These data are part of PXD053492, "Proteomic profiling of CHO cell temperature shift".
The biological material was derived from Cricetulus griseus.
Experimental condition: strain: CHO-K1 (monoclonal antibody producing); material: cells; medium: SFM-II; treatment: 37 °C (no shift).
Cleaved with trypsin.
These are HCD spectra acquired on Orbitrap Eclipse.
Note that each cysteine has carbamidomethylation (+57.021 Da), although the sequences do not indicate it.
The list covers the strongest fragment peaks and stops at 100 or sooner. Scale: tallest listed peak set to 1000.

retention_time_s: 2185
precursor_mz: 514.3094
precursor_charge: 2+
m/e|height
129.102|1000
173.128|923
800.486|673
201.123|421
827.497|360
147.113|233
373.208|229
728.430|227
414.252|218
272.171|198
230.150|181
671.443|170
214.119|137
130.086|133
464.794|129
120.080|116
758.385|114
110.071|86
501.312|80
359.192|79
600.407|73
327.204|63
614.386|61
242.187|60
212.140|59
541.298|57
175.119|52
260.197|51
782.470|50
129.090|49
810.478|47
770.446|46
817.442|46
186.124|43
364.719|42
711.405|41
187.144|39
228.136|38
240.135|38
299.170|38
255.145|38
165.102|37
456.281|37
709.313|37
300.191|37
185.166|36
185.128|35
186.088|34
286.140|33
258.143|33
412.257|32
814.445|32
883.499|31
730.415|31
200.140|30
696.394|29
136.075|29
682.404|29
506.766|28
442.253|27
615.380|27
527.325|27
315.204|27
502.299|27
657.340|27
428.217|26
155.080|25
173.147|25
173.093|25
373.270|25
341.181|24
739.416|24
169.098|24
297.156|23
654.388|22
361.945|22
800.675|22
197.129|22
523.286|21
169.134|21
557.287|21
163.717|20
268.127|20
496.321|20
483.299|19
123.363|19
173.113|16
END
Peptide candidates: {"SIVNIKPEK": "very strong"}
Elemental formula: C46H82N12O14
Precursor error: -3.0 ppm
Protein: Hsp90 co-chaperone Cdc37 (Cdc37, A0A9J7GWX8)
Position in protein: 177-185
Protein's organism: Cricetulus griseus
Neutral mass: 1026.604 Da
Stretches of unproven order: S1-I2, I5-K6, P7-E8
Fragment matches: 129.102 = y1-H2O, 130.086 = y1-NH3, 147.113 = y1, 173.128 = a2, 201.123 = b2, 258.143 = y2-H2O, 300.191 = b3, 327.204 = int IVN, 364.719 = y6^2, 373.208 = y3, 414.252 = y7^2, 614.386 = y5, 711.405 = y6-NH3, 728.430 = y6, 810.478 = y7-NH3, 827.497 = y7